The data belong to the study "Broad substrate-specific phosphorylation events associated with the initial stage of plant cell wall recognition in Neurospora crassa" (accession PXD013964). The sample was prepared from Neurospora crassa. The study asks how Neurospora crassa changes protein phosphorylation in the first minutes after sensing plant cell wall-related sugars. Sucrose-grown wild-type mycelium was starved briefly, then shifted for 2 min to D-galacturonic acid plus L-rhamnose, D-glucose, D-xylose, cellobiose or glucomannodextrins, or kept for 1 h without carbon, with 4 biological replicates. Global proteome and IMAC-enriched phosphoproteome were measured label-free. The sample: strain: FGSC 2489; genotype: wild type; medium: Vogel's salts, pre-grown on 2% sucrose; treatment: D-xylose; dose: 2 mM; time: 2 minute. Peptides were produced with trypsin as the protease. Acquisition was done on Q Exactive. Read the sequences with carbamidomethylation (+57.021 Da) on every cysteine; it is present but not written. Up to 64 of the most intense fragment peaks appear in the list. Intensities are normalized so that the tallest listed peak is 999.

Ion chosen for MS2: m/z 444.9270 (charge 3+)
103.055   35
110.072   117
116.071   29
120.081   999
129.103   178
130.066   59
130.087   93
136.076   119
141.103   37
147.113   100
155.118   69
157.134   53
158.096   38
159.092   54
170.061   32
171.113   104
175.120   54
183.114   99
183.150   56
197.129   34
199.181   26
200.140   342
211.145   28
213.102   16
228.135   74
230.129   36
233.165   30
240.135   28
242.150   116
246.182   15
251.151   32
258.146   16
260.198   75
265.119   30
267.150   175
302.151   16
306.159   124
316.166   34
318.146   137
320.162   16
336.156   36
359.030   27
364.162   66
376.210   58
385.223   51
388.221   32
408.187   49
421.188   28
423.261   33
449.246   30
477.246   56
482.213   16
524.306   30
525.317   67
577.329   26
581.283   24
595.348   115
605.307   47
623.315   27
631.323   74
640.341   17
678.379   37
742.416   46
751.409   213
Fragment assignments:
- y1 +K, 147.113
- y4 +HLQ, 525.317
- y6 +PE, 751.409
- y6²⁺, 376.210
- b2 +NL, 228.135
- y1-H2O, 129.103
- y1-NH3, 130.087
- y2-NH3, 258.146
- a2, 200.140
- internal-LGA, 242.150
- internal-PEH, 364.162
- internal-IPEH, 477.246
- internal-PEHLQ, 605.307
- immonium H, 110.072
Sequences that fit:
1) NLLGAIPEHLQK	fairly confident, 90%
Theoretical neutral mass: 1331.7561 Da
From protein: Cysteine synthase 1 (cys-17, Q7RYW6)
Protein positions: 360-371
Organism: Neurospora crassa
Order not fixed by the main ion series: N1-L2, L3-I6, P7-E8, H9-Q11